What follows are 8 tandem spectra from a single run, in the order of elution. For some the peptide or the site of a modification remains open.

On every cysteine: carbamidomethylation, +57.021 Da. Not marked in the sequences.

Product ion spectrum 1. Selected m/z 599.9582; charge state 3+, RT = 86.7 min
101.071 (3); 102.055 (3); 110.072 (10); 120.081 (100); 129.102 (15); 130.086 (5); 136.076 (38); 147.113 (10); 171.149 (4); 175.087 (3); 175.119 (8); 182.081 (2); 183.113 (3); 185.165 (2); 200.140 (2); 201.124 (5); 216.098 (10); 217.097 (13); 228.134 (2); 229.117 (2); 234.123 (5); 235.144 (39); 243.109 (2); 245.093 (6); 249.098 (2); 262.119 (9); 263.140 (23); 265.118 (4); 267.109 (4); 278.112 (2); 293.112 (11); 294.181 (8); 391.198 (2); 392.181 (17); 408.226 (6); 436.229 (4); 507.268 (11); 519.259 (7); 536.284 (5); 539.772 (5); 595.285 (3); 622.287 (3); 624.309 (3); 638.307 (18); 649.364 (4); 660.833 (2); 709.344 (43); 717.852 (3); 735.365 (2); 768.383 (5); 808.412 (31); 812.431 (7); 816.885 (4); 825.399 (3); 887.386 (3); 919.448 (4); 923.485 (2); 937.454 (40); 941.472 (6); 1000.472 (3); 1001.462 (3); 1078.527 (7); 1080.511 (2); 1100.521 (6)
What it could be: {"FNTNLEHEYIQNFK isolated at M+1": "99%"}
Chemical formula: C82H117N21O25
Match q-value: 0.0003
What each peak is: immonium Q = 101.07 | immonium E = 102.06 | immonium H = 110.07 | immonium F = 120.08 | y1-H2O = 129.10 | y1-NH3 = 130.09 | immonium Y = 136.08 | y1 = 147.11 | NL-CO internal = 200.14 | NT internal = 216.10 | NL internal = 228.13 | a2 = 234.12 | QN internal = 243.11 | b2-NH3 = 245.09 | EH-H2O internal = 249.10 | b2 = 262.12 | EY-CO internal = 265.12 | EH internal = 267.11 | EY internal = 293.11 | y2 = 294.18 | y3-NH3 = 391.20 | y3 = 408.23 | y4-NH3 = 519.26 | y4 = 536.28 | y8²⁺ = 539.77 | y9-H2O²⁺ = 595.29 | b10-H2O²⁺ = 622.29 | y5 = 649.36 | y10²⁺ = 660.83 | y11-NH3²⁺ = 709.34 | y11²⁺ = 717.85 | y12²⁺ = 768.38 | y6 = 812.43 | y13²⁺ = 825.40 | y7 = 941.47 | y8 = 1078.53

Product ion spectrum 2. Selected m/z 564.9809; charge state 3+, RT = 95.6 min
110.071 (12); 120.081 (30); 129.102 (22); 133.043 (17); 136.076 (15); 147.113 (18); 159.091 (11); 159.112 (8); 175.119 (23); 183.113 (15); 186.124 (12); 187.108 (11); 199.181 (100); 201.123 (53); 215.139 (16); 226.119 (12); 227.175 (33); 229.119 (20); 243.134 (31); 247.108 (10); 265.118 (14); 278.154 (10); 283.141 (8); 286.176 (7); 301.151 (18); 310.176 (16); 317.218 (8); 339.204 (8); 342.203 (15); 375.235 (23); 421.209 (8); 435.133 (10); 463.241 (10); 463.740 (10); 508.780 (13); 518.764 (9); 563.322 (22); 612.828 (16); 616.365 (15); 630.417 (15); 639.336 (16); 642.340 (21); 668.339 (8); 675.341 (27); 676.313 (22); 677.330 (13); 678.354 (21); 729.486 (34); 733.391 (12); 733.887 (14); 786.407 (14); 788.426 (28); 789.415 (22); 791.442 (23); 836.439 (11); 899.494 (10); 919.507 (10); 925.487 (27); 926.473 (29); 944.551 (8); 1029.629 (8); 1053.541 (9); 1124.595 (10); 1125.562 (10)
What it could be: {"LILEVAQ(+0.98)HLGENTVR": "65%", "LILEVAQHLGENTVR isolated at M+1": "5%", "LILEVAQHLGEN(+0.98)TVR": "5%"}
What each peak is (best match): immonium H = 110.07 | y1 = 175.12 | a2 = 199.18 | b2 = 227.18 | y5-NH3²⁺ = 301.15 | LEV internal = 342.20 | y3 = 375.24 | y8²⁺ = 463.24 | y8²⁺+i = 463.74 | y9-H2O²⁺ = 518.76 | y11²⁺ = 612.83 | y12-H2O²⁺ = 668.34 | y6 = 675.34 | y12²⁺ = 677.33 | y13²⁺ = 733.89 | y7 = 788.43 | y8 = 925.49 | y10 = 1125.56

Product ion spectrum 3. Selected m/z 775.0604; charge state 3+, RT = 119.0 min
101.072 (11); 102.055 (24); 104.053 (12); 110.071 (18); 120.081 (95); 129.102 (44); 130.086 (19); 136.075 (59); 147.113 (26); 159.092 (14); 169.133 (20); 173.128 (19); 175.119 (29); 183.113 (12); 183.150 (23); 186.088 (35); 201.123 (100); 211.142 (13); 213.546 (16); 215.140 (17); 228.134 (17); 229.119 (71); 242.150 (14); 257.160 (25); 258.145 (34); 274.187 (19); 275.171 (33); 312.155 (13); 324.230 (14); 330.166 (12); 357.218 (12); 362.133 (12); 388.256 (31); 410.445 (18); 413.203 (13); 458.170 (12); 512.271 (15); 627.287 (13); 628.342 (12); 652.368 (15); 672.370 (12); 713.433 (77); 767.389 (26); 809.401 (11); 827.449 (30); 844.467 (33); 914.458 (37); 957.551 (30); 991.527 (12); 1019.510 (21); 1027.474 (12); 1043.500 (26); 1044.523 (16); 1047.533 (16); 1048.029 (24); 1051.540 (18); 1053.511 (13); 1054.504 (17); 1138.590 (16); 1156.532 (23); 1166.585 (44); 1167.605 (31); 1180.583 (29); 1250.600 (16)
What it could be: {"VETVSRPYSFIEFDTYIQK isolated at M+1": "99%"}
Chemical formula: C108H160N24O33
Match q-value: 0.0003
What each peak is: immonium Q = 101.07 | immonium E = 102.06 | immonium F = 120.08 | y1-H2O = 129.10 | y1-NH3 = 130.09 | immonium Y = 136.08 | y1 = 147.11 | a2 = 201.12 | b2 = 229.12 | IQ internal = 242.15 | y2-H2O = 257.16 | y2-NH3 = 258.15 | y2 = 275.17 | b3-H2O = 312.16 | b3 = 330.17 | y3 = 388.26 | y5 = 652.37 | b6 = 672.37 | y6 = 767.39 | y7 = 914.46 | a9 = 991.53 | b9 = 1019.51 | y8 = 1043.50 | y17²⁺ = 1047.53 | y17²⁺+i = 1048.03 | a10 = 1138.59 | b10 = 1166.59

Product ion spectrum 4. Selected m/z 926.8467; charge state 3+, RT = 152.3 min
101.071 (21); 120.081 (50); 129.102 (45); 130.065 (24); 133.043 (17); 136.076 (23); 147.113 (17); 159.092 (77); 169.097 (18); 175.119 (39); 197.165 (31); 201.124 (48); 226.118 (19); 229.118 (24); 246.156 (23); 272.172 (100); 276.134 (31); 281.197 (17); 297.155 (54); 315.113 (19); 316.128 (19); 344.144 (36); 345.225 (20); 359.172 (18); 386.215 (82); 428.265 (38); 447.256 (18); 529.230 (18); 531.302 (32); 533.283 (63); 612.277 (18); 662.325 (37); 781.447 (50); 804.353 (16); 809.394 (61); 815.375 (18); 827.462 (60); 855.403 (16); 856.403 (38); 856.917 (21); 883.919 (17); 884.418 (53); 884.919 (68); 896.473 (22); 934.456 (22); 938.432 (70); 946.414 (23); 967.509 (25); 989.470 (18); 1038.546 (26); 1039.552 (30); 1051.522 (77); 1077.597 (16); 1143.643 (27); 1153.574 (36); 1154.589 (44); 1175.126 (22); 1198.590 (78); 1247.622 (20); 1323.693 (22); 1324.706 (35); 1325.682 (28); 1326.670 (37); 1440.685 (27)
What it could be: {"KWLPAGDALLQM(+15.99)IVFHLPSPVTAQK isolated at M+2": "60%"}
What each peak is: immonium Q = 101.07 | immonium F = 120.08 | y1-H2O = 129.10 | y1 = 147.11 | immonium W = 159.09 | b3 = 428.27 | y4 = 447.26 | y8 = 827.46 | y10 = 1077.60 | y22²⁺ = 1175.13 | y24²⁺ = 1324.71

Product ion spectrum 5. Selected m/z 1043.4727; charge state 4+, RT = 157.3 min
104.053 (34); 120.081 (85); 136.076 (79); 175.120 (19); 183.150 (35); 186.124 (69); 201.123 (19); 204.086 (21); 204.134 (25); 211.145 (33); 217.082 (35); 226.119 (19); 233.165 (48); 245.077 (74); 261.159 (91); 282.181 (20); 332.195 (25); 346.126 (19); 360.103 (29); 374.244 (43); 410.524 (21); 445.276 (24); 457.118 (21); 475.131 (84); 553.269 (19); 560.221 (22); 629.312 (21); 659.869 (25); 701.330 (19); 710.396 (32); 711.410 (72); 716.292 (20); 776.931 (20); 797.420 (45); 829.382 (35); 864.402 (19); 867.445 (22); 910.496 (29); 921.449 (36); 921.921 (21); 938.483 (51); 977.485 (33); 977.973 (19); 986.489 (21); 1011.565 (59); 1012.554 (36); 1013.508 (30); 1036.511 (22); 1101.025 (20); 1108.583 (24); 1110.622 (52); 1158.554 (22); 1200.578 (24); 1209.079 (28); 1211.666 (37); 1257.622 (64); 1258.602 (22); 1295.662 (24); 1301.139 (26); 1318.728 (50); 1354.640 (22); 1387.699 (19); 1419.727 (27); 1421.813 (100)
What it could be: {"DEDDIGAGDQGLMFGYATDETEECMPLTVVLSHQLNAK isolated at M+1": "60%"}
What each peak is: immonium M = 104.05 | immonium F = 120.08 | immonium Y = 136.08 | y2-NH3 = 201.12 | a2 = 217.08 | b2 = 245.08 | y3 = 332.20 | TDE internal = 346.13 | b3 = 360.10 | y4 = 445.28 | b4-H2O = 457.12 | b4 = 475.13 | y6 = 710.40 | y7 = 797.42 | y8 = 910.50

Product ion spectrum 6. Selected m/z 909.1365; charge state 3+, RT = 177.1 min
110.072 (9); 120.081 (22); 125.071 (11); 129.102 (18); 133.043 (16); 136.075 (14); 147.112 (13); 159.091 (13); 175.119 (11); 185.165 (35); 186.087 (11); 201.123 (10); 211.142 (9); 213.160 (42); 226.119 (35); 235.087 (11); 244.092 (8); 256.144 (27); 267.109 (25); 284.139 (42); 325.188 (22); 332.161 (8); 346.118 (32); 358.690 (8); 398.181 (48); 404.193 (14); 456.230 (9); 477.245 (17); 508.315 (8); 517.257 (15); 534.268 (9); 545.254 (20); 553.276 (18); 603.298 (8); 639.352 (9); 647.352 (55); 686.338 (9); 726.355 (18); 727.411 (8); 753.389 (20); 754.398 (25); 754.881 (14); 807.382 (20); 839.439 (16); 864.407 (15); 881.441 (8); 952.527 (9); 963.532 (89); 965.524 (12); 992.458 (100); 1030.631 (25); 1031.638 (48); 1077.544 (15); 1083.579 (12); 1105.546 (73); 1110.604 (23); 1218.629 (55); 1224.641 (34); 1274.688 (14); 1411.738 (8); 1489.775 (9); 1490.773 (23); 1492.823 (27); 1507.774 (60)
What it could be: {"HE(+14.02)PVGICGQIIPWNFPINMFTLK": "30%"}
What each peak is: immonium H = 110.07 | immonium F = 120.08 | y1-H2O = 129.10 | immonium C(cam) = 133.04 | y1 = 147.11 | immonium W = 159.09 | GQ internal = 186.09 | IP internal = 211.14 | PW-CO internal = 256.14 | PW internal = 284.14 | PIN internal = 325.19 | CGQ internal = 346.12 | PWN internal = 398.18 | b7²⁺ = 404.19 | PINM internal = 456.23 | b4 = 477.25 | y4 = 508.32 | b5 = 534.27 | PWNF internal = 545.25 | b10²⁺ = 553.28 | PINMF internal = 603.30 | y5 = 639.35 | b6 = 647.35 | y6 = 753.39 | y12²⁺ = 754.40 | b7 = 807.38 | b8 = 864.41 | y8 = 963.53 | b9 = 992.46 | a10 = 1077.54 | b10 = 1105.55 | y9 = 1110.60 | b11 = 1218.63 | y10 = 1224.64 | y12-H2O = 1489.78 | y12 = 1507.77

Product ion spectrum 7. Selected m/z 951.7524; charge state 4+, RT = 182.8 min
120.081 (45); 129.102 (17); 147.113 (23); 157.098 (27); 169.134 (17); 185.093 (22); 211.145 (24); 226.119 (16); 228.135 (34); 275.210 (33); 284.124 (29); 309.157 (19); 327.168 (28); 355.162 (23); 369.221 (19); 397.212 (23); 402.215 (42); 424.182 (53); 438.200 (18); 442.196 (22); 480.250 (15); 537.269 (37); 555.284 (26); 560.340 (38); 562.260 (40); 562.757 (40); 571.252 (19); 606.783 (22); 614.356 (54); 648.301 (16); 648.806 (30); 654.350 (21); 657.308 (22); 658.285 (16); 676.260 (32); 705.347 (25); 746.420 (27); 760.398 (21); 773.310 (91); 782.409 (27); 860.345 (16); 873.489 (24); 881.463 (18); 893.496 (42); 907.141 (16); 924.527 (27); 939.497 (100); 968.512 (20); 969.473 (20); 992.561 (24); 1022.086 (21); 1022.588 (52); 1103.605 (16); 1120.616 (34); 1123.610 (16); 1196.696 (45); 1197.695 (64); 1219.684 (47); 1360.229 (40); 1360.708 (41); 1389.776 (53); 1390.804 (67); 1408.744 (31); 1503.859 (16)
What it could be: {"EGSVSIVGAVSPPGGDFSDPVTAATLGIVQVFWGLDKK isolated at M+3": "90%"}
Chemical formula: C173H270N42O54
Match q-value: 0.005
What each peak is: immonium F = 120.08 | y1-H2O = 129.10 | y1 = 147.11 | VGA internal = 228.14 | y2 = 275.21 | PPGG internal = 309.16 | b4-H2O = 355.16 | PPGGD internal = 424.18 | b5-H2O = 442.20 | b6-H2O = 555.28 | y5 = 560.34 | PPGGDF internal = 571.25 | b7-H2O = 654.35 | y6 = 746.42 | b9-H2O = 782.41 | y7 = 893.50 | b11-H2O = 968.51 | y8 = 992.56 | y19²⁺ = 1022.09 | y19²⁺+i = 1022.59 | y9 = 1120.62 | y10 = 1219.68

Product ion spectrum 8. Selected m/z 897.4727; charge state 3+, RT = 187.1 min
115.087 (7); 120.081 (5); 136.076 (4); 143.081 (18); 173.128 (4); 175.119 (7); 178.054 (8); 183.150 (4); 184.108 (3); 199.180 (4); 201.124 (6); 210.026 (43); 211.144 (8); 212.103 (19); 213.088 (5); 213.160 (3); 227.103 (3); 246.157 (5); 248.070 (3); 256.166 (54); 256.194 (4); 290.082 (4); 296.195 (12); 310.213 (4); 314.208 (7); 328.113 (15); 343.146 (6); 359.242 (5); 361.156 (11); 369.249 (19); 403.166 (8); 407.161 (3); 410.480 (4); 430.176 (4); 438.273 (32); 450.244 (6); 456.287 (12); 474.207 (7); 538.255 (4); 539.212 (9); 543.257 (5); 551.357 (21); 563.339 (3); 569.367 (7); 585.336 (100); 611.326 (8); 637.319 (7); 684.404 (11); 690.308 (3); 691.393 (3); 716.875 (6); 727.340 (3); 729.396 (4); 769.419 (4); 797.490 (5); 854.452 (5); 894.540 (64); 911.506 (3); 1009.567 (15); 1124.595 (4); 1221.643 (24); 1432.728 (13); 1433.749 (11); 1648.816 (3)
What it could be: {"(+43.01)-VLLSICSLLTDPNPDDPLVPEIAR": "90%"}
Chemical formula: C118H196N30O39S
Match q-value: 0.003
What each peak is: a1 = 115.09 | b1 = 143.08 | LS-CO internal = 173.13 | y1 = 175.12 | PL-CO internal = 183.15 | PN-CO internal = 184.11 | LS internal = 201.12 | PL internal = 211.14 | PN internal = 212.10 | DP internal = 213.09 | LV internal = 213.16 | PE internal = 227.10 | y2 = 246.16 | CS internal = 248.07 | b2 = 256.17 | LLS-H2O internal = 296.20 | PLV internal = 310.21 | LLS internal = 314.21 | PDD internal = 328.11 | SIC-H2O internal = 343.15 | y3 = 359.24 | SIC internal = 361.16 | b3 = 369.25 | b4-H2O = 438.27 | b4 = 456.29 | PNPDD internal = 539.21 | b5-H2O = 551.36 | b5 = 569.37 | y5 = 585.34 | y11²⁺ = 611.33 | PDDPLV internal = 637.32 | y6 = 684.40 | y13²⁺ = 716.88 | b6 = 729.40 | y7 = 797.49 | y8 = 894.54 | b8-H2O = 911.51 | y9 = 1009.57 | y10 = 1124.60 | y11 = 1221.64 | y15 = 1648.82

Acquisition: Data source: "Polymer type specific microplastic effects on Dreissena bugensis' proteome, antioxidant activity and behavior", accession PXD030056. The sample was prepared from Dreissena rostriformis bugensis. Experimental condition: material: digestive gland. Proteins were digested with trypsin. Note that the instrument was Q Exactive HF-X.